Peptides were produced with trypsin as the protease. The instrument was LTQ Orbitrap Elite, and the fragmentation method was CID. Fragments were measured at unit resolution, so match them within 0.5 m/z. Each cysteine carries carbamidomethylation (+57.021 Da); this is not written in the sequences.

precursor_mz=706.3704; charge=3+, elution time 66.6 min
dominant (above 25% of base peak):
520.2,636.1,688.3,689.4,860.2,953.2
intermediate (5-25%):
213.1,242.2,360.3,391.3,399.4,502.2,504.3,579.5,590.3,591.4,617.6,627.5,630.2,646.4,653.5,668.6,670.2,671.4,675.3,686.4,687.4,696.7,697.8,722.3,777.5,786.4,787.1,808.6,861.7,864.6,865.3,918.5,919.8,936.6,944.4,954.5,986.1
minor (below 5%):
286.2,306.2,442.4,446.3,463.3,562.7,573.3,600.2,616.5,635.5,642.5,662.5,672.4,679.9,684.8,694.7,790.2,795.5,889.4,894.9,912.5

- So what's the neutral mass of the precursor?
  Applying (m/z − 1.00728) × 3 yields 2116.089 Da.

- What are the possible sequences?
  LVWFEHAGQIQNDRLYK (99%)

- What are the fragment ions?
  {"b2": 213.1, "b3": 399.4, "y4": 579.5, "y15+++": 636.1, "y11++": 653.5, "b5": 675.3, "y12++": 722.3, "y13-H2O++": 777.5, "y13++": 786.4, "y6": 808.6, "y14++": 860.2, "y7-H2O": 918.5, "y7": 936.6, "y15++": 953.2, "b16++": 986.1}

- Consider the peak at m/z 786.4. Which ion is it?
  Peak m/z 786.4 -> y13++: the last 13 residues (EHAGQIQNDRLYK), charge 2+.